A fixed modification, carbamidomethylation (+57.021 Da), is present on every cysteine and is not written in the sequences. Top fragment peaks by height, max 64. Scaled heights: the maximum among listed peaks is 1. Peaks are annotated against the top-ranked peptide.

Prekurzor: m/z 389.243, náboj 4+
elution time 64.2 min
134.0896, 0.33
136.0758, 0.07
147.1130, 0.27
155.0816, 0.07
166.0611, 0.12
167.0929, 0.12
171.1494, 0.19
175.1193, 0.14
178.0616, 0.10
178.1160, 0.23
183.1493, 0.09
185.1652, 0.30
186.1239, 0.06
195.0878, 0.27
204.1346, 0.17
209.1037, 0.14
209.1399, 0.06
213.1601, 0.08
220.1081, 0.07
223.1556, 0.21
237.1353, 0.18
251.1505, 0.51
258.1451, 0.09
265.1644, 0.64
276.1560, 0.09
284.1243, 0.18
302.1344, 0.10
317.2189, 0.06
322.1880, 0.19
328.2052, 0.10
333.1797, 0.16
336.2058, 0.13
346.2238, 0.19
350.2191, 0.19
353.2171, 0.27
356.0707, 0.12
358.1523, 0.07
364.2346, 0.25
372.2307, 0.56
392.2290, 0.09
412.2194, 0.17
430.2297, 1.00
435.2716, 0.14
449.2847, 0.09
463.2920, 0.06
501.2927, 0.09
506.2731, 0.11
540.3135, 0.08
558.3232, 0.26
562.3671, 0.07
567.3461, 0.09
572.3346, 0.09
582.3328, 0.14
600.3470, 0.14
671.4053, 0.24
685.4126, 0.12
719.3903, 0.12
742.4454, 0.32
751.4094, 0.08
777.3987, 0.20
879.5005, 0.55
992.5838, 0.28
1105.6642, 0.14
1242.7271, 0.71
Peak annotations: 147.1130: y(1) | 276.1560: y(2) | 333.1797: y(3) | 167.0929: y(3)++ | 430.2297: y(4) | 558.3232: y(5) | 671.4053: y(6) | 336.2058: y(6)++ | 742.4454: y(7) | 879.5005: y(8) | 992.5838: y(9) | 1105.6642: y(10) | 1242.7271: y(11) | 213.1601: b(2) | 449.2847: b(4) | 562.3671: b(5) | 258.1451: y(2)-H2O | 412.2194: y(4)-H2O | 540.3135: y(5)-H2O | 185.1652: a(2) | 155.0816: internal PG | 209.1037: internal HA | 209.1399: internal VH-CO | 223.1556: internal HL-CO | 237.1353: internal VH | 251.1505: internal HL | 284.1243: internal PGE | 322.1880: internal LHA | 350.2191: internal VHL | 364.2346: internal HLL | 435.2716: internal LLHA | 501.2927: internal HLLH
Candidate sequences:
* IVVHLLHALKPGEK [99%]
Theoretical neutral mass: 1552.9453 Da; Neutral mass: 1552.943 Da; Order not shown by the fragments: I1-V2

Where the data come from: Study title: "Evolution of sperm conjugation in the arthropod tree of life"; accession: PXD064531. Sample details: organism: Cuerna striata; material: spermatostyles (pooled from several males); extract: SDS-PAGE gel slice, in-gel tryptic digest; fraction: gel slice 3. Peptides were generated by digestion with trypsin. Tandem mass spectra were obtained on Orbitrap Fusion Lumos.